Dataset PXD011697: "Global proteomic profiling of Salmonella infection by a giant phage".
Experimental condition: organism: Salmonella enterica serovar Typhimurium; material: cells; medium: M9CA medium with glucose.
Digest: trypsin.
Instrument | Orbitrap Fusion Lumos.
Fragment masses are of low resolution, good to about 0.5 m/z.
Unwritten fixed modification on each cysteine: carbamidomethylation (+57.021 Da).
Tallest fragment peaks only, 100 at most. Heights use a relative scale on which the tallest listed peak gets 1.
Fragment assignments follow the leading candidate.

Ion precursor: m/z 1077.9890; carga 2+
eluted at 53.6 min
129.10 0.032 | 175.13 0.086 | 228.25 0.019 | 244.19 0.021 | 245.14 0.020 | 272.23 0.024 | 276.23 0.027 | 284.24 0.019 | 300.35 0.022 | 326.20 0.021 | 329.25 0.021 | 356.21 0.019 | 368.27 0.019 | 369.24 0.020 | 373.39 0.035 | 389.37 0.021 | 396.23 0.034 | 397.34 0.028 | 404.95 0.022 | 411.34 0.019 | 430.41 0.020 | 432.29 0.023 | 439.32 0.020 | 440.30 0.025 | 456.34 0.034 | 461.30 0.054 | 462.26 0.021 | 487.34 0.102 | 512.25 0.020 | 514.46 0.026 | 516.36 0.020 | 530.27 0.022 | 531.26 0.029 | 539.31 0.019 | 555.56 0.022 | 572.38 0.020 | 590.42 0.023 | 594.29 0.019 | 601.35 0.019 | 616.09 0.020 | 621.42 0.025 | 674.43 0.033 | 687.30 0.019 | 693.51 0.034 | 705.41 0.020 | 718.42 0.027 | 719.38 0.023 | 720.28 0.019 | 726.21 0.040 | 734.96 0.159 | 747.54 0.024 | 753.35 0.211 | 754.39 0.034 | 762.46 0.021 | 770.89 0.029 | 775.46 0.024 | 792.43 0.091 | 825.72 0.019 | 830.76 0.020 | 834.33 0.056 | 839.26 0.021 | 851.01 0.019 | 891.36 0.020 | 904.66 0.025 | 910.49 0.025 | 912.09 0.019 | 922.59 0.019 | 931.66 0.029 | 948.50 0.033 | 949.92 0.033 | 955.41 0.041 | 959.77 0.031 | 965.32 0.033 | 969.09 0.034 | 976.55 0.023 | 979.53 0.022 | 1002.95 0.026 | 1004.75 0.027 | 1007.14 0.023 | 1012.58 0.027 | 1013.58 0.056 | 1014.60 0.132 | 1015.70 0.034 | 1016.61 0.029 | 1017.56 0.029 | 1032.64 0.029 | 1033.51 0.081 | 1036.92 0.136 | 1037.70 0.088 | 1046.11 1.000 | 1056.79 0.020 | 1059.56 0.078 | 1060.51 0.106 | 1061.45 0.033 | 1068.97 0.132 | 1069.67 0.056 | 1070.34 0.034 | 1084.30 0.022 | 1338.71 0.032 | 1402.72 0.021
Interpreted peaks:
| m/z | ion |
|---|---|
| 175.13 | y1 +R |
| 276.23 | y2 +T |
| 487.34 | y4 +NP |
| 753.35 | y6 +HE |
| 955.41 | y8 +SD |
| 734.96 | y12++ |
| 792.43 | y13++ +D |
| 687.30 | b6 |
| 1402.72 | b12 |
| 1068.97 | precursor-H2O++ |
| 754.39 | y6 M+1 |
Candidates:
1. LPM[Oxidation]VDDLRDESDHENPTR (very strong, 99%)
Modifications: oxidation on M3
Monoisotopic mass: 2153.9648 Da
Precursor mass error: -0.6 ppm
Intensity explained: 20%